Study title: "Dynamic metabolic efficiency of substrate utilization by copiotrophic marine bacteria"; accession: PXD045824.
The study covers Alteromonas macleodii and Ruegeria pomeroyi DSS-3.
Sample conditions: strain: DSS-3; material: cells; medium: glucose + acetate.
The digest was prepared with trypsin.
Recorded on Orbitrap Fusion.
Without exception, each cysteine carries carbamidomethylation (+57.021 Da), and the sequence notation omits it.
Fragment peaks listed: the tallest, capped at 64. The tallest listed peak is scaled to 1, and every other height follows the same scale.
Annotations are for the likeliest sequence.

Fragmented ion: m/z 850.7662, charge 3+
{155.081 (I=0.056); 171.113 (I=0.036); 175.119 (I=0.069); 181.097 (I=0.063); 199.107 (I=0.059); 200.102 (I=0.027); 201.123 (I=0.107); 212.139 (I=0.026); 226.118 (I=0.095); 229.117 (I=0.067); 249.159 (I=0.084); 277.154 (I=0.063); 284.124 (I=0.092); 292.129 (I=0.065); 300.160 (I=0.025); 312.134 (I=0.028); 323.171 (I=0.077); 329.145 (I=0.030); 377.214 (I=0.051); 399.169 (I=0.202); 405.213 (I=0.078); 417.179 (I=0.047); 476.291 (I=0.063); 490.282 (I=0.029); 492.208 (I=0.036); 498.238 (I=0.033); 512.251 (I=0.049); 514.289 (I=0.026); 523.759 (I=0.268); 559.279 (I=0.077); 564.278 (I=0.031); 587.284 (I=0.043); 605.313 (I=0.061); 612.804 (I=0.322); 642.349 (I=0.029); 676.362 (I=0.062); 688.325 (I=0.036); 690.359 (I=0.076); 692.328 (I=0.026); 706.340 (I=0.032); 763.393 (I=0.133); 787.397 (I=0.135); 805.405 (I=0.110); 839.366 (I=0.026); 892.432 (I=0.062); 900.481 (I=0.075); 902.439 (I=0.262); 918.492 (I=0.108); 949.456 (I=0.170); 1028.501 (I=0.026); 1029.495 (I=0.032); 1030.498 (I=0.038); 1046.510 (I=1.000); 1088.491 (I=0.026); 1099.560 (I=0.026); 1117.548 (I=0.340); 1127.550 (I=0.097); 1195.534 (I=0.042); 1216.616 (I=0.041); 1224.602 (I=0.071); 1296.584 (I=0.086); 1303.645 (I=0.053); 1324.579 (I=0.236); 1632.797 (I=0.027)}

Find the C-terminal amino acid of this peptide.
Arginine, R.

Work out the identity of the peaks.
155.081: int. PG, 171.113: int. VA, 175.119: y1+, 181.097: int. PT-H2O, 199.107: int. PT, 200.102: int. QA, 201.123: int. TV, 226.118: int. APG, 249.159: a2+, 277.154: b2+, 284.124: int. PGE, 292.129: int. YQ, 329.145: int. QAE, 377.214: y3+, 405.213: b3+, 417.179: int. PTMS, 492.208: int. YQAE, 523.759: y10++, 559.279: y11++, 587.284: b5-H2O+, 676.362: y6+, 688.325: b6-H2O+, 706.340: b6+, 763.393: y7+, 787.397: b7-H2O+, 805.405: b7+, 892.432: y8+, 900.481: b8-H2O+, 918.492: b8+, 949.456: y9+, 1028.501: y10-H2O+, 1046.510: y10+, 1099.560: b10-NH3+, 1117.548: y11+, 1216.616: y12+, 1303.645: y13+, 1632.797: y16+

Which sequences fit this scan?
IYQAETVLPTMSVAPGESAEVTTR
Probability: 99%
Another precursor seems to contribute: DLAADDRYFGAEPPQPDAEMLAR (3+), giving 229.117: b2+, 490.282: y4+, 690.359: y6+, 902.439: y8+, 1030.498: y9+, 1127.550: y10+, 1195.534: b11+, 1224.602: y11+, 1324.579: b12+